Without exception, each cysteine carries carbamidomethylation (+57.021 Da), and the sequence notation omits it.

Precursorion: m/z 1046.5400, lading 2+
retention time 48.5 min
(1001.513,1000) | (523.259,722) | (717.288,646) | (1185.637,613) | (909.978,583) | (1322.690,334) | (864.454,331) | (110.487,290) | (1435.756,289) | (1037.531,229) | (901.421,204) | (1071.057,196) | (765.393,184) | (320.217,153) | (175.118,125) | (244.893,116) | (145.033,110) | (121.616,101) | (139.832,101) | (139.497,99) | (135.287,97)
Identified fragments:
y1 175.12
y5 523.26
y7 765.39
y8 864.45
y9 1001.51
y11 1185.64
y12 1322.69
y18²⁺ 909.98
precursor-H2O²⁺ 1037.53
Leading candidate: VSSPGGATIHALHVLESGGFR
Conf.: 90%
Modifications: none
Molecular formula: C92H146N28O28
Mass error: -9.9 ppm
Intensity explained: 63%
Observed mass: 2091.065 Da

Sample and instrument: Species sampled: Homo sapiens. Fragmentation method: HCD.